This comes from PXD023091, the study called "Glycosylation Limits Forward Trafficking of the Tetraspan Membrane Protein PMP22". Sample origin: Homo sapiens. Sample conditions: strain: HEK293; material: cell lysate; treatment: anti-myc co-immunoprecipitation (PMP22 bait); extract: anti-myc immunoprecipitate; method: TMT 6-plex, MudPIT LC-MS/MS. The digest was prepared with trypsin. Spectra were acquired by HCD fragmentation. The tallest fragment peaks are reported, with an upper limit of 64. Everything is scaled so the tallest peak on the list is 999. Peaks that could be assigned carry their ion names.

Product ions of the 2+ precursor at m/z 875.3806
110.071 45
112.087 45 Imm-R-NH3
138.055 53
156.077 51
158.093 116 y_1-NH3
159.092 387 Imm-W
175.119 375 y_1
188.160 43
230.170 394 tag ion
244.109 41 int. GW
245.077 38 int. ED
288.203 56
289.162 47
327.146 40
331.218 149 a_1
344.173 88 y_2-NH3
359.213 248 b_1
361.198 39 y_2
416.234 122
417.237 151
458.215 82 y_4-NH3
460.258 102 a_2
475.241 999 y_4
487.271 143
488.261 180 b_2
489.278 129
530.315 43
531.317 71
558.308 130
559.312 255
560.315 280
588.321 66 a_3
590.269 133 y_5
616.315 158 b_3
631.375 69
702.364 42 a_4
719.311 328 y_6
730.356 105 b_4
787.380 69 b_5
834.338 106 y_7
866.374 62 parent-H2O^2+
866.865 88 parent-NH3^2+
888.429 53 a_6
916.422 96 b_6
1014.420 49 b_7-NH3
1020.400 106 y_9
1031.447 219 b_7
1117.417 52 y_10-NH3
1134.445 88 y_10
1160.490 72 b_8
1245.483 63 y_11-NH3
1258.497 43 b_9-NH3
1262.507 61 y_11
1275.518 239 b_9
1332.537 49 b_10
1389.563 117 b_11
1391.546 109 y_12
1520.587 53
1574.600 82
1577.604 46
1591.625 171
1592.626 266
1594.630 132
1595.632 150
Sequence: [TMT6plex]-EEQNGEDEDGGWR
Reliability: 0.99
Formula: C68[13C]4H105N20[15N]O30
Intensity explained: 69%
Cleavages seen: 12 of 12
From protein: GRB10-interacting GYF protein 2 (GIGYF2, Q6Y7W6)
Residues: 209-221
Order not fixed by the main ion series: none